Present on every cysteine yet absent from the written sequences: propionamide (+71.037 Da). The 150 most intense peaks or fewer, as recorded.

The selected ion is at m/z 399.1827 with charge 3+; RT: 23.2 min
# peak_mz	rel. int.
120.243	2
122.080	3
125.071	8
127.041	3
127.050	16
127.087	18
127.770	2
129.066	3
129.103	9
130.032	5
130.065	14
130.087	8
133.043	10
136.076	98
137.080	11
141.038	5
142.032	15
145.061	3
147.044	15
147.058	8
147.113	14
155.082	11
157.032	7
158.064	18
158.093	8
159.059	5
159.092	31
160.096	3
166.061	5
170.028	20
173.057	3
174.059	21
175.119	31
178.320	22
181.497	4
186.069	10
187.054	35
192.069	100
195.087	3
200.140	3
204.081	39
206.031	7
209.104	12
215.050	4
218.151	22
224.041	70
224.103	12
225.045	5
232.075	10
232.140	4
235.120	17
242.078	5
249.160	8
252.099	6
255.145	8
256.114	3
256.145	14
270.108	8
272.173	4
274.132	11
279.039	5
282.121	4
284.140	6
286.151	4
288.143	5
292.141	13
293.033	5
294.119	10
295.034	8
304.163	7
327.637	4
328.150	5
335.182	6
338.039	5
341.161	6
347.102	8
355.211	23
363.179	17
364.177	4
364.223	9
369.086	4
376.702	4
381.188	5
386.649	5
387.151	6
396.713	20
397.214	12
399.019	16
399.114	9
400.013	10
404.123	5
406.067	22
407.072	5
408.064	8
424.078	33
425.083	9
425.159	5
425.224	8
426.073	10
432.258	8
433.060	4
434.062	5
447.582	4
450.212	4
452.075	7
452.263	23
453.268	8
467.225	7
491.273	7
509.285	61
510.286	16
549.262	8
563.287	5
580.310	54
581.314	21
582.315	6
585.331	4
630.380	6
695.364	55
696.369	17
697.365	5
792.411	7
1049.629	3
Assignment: GCDGPWGPHAK
Estimated probability: 0.99
Molecular formula: C52H74N16O15S
Monoisotopic mass: 1194.5240 Da
Mass error: +1.9 ppm
Bonds covered: 9 of 10
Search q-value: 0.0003
Neutral mass: 1194.526 Da
Peak identities: y1-H2O at 129.103 | y1-NH3 at 130.087 | y1 at 147.113 | imm W at 159.092 | imm W isotope at 160.096 | y2-H2O at 200.140 | a2 at 204.081 | y2 at 218.151 | b2 at 232.075 | y5++ at 255.145 | internal DGP at 270.108 | internal GPH at 292.141 | internal GPW at 341.161 | b3 at 347.102 | y3 at 355.211 | internal GPHA at 363.179 | y7++ at 396.713 | y7++ isotope at 397.214 | b4 at 404.123 | y8++ at 425.224 | y4 at 452.263 | y4 isotope at 453.268 | y5 at 509.285 | y5 isotope at 510.286 | y6 at 695.364 | y6 isotope at 696.369 | y7 at 792.411

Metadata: Sample details: organism: Arabidopsis thaliana; material: recombinant DMC1 protein purified from Escherichia coli; treatment: in vitro ubiquitination assay. The digesting enzyme was trypsin. Data were collected on Orbitrap Fusion Lumos.